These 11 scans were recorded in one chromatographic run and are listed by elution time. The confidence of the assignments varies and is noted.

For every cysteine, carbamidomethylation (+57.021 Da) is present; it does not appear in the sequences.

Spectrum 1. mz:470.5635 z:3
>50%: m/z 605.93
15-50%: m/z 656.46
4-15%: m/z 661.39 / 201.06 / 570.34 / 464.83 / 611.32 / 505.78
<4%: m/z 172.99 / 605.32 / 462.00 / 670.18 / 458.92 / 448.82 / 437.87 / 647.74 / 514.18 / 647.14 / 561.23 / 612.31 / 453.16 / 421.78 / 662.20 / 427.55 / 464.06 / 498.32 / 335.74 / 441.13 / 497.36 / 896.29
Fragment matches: 570.34: y5+ | 605.32: y14++ | 670.18: y15++ | 201.06: b2+ | 172.99: a2+ | 464.83: p-H2O+++
Peptide: AEAEGPGGGGGGLQPR
Certainty: 0.90

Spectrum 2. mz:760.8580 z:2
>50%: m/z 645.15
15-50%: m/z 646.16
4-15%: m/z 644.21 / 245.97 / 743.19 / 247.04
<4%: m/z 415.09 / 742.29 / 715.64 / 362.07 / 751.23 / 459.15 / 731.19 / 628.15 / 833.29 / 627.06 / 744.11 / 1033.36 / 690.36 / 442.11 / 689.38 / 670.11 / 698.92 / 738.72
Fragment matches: 362.07: y3+ | 742.29: b8-NH3+ | 731.19: a8+
Peptide: TEAGEAEAGTLESQK
Certainty: 0.90

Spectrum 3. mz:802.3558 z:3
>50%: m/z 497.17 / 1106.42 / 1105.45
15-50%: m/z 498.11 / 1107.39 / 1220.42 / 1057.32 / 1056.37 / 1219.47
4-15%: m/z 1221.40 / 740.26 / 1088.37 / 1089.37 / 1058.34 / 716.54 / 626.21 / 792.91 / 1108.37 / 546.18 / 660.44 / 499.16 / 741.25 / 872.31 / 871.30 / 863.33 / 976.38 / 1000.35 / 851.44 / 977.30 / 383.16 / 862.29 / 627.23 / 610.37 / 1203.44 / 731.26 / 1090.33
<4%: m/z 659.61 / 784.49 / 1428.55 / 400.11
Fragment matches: 1219.47: y13+ | 610.37: y13++ | 1056.37: b23-H2O++
Peptide: SEEASSLPNGDVAGEAEGAAEGTEK
Certainty: 0.60

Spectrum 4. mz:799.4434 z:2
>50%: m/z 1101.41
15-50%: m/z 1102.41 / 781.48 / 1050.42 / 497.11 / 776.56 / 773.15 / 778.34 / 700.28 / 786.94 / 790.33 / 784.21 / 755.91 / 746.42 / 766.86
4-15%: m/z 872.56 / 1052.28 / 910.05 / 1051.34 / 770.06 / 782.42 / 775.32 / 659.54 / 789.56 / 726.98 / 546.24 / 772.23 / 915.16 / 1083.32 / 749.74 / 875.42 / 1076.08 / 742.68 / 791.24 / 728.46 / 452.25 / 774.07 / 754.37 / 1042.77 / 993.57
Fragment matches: 546.24: y5+ | 875.42: y8+ | 1101.41: y10+ | 700.28: y13++ | 749.74: y14++ | 497.11: b5+ | 1052.28: b10+ | 790.33: p-H2O++ | 1102.41: y10+ iso1
Peptide: VVANLPESELLGTQK
Certainty: 0.90

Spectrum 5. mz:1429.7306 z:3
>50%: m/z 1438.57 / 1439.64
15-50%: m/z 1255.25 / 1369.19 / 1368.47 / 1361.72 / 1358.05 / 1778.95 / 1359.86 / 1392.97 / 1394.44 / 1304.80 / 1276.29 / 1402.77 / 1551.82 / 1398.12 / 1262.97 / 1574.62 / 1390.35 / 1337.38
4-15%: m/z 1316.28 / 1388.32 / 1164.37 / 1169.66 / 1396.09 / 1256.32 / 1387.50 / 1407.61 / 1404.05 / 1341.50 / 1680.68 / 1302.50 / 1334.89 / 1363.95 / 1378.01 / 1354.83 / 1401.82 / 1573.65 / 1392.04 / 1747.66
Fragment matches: 1341.50: y13+ | 1438.57: y14+ | 1551.82: y15+ | 1778.95: y17+ | 1276.29: y24++ | 1361.72: b12+ | 1255.25: b22++ | 1304.80: b23++ | 1359.86: b24-H2O++ | 1439.64: y14+ iso1
Peptide: LQAIHLEGEKEIVIYQDDLEGDVQIPGPPTNVQASEVSR
Certainty: 0.60

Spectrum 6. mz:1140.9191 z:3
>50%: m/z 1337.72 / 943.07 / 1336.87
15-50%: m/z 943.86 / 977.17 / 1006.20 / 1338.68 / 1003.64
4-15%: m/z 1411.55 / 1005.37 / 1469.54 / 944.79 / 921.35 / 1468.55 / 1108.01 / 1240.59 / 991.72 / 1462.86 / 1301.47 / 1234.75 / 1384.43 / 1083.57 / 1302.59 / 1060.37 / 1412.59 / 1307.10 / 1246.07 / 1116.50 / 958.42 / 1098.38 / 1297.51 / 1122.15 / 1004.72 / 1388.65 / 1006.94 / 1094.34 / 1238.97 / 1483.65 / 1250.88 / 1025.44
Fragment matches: 921.35: y9+ | 1301.47: y13+ | 1388.65: y14+ | 977.17: y19++ | 1005.37: y20++ | 1098.38: y22++ | 958.42: b9+ | 1411.55: b14+ | 1468.55: b15+ | 1060.37: b21++ | 1384.43: b28++ | 1094.34: b11-H2O+ | 1302.59: y13+ iso1 | 1412.59: b14+ iso1
Peptide: RGCGTPEAEGPLSVGPPPCLSPGLLGPLPTPSPR
Certainty: 0.90

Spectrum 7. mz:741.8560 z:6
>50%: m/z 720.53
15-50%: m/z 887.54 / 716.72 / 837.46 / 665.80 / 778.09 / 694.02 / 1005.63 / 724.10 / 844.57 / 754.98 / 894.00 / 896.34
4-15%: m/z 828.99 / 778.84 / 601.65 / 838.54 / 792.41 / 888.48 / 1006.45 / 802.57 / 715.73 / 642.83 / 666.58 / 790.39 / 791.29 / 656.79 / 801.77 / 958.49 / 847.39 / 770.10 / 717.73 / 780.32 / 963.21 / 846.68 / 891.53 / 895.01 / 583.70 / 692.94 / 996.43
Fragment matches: 837.46: y14++ | 887.54: b24+++ | 716.72: b19+++ or y6+
Peptide: HEAFESDLAAHQDRVEQIAAIAQELNELDYHDAVNVNDR
Certainty: 0.90

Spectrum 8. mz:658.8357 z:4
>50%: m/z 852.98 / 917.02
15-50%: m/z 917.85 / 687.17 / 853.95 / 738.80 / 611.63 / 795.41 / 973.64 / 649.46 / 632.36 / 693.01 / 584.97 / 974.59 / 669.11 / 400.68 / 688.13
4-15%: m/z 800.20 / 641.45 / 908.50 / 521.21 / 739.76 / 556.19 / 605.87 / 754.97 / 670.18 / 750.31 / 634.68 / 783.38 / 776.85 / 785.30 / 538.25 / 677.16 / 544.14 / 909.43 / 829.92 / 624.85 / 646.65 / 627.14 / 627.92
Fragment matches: 738.80: y12++ | 795.41: y13++ | 852.98: y14++ | 917.02: y15++ | 611.63: y15+++ | 973.64: y16++ | 649.46: y16+++ | 556.19: b5+ | 687.17: b6+ | 800.20: b7+ | 538.25: b5-H2O+ | 669.11: b6-H2O+ | 627.14: b11-H2O++ | 693.01: b12++ or y17+++ | 670.18: b6-H2O+ iso1 | 688.13: b6+ iso1
Peptide: QNLSIMIQDLDIMMLTFHHFGK
Certainty: 0.90

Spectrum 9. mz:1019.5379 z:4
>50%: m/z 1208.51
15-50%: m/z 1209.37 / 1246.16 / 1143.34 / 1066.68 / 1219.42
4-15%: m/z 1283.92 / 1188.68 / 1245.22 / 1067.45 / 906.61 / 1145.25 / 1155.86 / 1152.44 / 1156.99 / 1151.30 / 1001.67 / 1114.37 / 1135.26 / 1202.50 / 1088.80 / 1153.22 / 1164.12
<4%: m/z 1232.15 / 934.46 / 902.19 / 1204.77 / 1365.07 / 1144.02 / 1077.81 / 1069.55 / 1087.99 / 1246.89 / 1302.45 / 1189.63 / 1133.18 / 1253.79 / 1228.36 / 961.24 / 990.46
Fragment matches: 1066.68: y18++ | 1188.68: y20++ | 1245.22: y21++ | 1208.51: y31+++ | 1246.16: y32+++ | 1283.92: y33+++ | 1143.34: b20++
Peptide: ILLLPYVSSELNMIIMLPDEHVELSTVEKEVTYEK
Certainty: 0.60

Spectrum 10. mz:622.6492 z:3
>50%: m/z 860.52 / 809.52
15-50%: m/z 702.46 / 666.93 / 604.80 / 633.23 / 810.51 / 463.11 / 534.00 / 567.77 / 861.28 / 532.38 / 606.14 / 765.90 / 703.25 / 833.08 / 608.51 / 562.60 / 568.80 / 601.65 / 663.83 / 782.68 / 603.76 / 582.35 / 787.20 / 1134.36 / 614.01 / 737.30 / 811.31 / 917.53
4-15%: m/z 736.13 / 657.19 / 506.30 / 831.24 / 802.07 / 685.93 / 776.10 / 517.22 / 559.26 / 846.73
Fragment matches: 463.11: y4+ | 534.00: y5+ | 633.23: y6+ | 736.13: y13++ | 809.52: y14++ | 532.38: b8++ | 1134.36: b9+ | 567.77: b9++ | 666.93: b11++ | 702.46: b12++ | 782.68: b13++ | 860.52: b15++ | 517.22: y5-NH3+
Peptide: TFFPEFFFAVVACGVK
Certainty: 0.90

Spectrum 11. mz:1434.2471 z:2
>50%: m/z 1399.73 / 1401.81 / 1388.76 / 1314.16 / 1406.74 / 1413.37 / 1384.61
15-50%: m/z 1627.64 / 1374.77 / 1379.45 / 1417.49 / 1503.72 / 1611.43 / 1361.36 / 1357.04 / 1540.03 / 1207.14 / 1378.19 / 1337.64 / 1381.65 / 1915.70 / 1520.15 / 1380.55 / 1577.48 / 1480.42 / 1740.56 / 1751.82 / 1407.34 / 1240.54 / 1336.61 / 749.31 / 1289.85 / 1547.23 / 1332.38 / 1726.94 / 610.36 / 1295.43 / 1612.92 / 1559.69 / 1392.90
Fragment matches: 749.31: y6+ | 1379.45: y12+ | 1480.42: y13+ | 1627.64: y14+ | 1740.56: y15+ | 1314.16: y23++ | 1240.54: b11+ | 1380.55: y12+ iso1
Peptide: LQPNLYVVAELFTGSEELDNIFVTR
Certainty: 0.90

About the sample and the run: Proteins were digested with trypsin. Acquired with CID fragmentation. Low-resolution MS/MS; allow 0.5 m/z on fragment masses.